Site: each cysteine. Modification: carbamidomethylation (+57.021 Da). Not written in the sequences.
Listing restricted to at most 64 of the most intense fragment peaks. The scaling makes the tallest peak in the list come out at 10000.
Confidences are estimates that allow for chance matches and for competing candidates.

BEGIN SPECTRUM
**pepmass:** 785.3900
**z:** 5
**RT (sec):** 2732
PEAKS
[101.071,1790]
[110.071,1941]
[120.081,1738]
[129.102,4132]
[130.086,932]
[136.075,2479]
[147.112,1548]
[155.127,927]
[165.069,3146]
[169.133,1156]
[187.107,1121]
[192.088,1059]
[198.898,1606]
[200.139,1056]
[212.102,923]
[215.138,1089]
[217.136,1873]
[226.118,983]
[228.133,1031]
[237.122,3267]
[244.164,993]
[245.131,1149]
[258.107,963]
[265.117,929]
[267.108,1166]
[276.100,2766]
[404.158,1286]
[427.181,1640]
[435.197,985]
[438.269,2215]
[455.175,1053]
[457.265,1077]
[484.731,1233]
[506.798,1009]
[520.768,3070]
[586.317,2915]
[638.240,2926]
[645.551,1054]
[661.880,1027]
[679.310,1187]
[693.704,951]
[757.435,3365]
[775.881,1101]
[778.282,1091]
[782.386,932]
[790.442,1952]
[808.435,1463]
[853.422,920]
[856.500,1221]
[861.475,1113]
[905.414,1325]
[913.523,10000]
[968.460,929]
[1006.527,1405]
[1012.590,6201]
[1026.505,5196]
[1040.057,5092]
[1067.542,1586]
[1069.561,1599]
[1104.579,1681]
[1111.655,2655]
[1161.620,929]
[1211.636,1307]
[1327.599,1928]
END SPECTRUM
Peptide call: M(+15.99)QQENMKPQEQLTLEPYERDHAVVVGVYRPPPK
Estimated probability: 90%
Formula: C172H272N48O53S2; Theoretical neutral mass: 3921.9506 Da; Precursor error: -9.4 ppm; Matched intensity: 51%; Backbone bonds with an ion: 15 of 32; Protein match: rRNA 2'-O-methyltransferase fibrillarin (FBL, P22087); Order taken from the database: M1-Q2, E4-M6, P8-L12, T13-L14, P16-V23, Y28-R29
Interpreted peaks:
* 101.071 = imm. Q
* 110.071 = imm. H
* 129.102 = y1-H2O+
* 130.086 = y1-NH3+
* 136.075 = imm. Y
* 147.112 = y1+
* 212.102 = b2-CH4SO+
* 215.138 = int. LT
* 226.118 = int. PQ
* 244.164 = y2+
* 258.107 = int. QE
* 276.100 = b2+
* 404.158 = b3+
* 438.269 = y4+
* 457.265 = y8++
* 506.798 = y9++
* 693.704 = y18+++
* 757.435 = y6+
* 778.282 = b6+
* 856.500 = y7+
* 913.523 = y8+
* 1006.527 = y26+++
* 1012.590 = y9+
* 1040.057 = y18++
* 1104.579 = y19++
* 1111.655 = y10+
* 1211.636 = y21++

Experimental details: Source organism: Homo sapiens. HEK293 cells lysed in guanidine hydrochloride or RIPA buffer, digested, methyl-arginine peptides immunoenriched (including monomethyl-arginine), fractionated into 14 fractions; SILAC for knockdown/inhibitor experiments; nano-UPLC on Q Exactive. Recorded for this sample: strain: HEK293; material: cells; extract: total proteome; method: SILAC labelling; fraction: 07. Digestion: trypsin. Tandem mass spectra were obtained by HCD.